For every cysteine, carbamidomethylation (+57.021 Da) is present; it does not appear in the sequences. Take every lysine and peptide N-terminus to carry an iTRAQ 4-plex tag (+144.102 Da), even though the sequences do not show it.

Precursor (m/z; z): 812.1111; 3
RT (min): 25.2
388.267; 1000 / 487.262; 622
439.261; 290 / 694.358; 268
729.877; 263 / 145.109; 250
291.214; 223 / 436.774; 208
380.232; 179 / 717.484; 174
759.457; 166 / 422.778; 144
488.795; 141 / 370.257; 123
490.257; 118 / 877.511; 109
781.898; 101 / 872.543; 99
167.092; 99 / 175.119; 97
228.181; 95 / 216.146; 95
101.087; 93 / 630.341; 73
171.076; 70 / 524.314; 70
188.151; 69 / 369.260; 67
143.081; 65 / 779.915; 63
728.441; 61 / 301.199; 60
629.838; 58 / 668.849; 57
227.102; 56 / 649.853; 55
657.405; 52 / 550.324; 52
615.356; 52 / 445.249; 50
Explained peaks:
y1: 291.214
y2: 388.267
y4: 717.484
y5: 877.511
y5 2+: 439.261
y6 2+: 488.795
y7 2+: 524.314
y9 2+: 668.849
y11 2+: 781.898
b1: 216.146
b4: 487.262
b5: 759.457
b5 2+: 380.232
b6: 872.543
b6 2+: 436.774
b9 2+: 629.838
b10 2+: 694.358
b11 2+: 729.877
y2-H2O: 370.257
a1: 188.151
internal PE: 227.102
internal GDK: 445.249
internal CGK: 490.257
tag ion: 145.109
b9 2+ isotope: 630.341
Proposed sequence: AVGDKLPECEAVCGKPK
How sure: confident, 99%
Modified residues: only the fixed ones
Elemental formula: C94[13C]12H180N26[15N]4O30S2
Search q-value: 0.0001
Measured neutral mass: 2433.311 Da

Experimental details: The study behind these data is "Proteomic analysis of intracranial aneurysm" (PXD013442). Biological source: Homo sapiens. Enzymatic digestion was performed using trypsin. Precursors were fragmented using HCD; instrument: LTQ Orbitrap.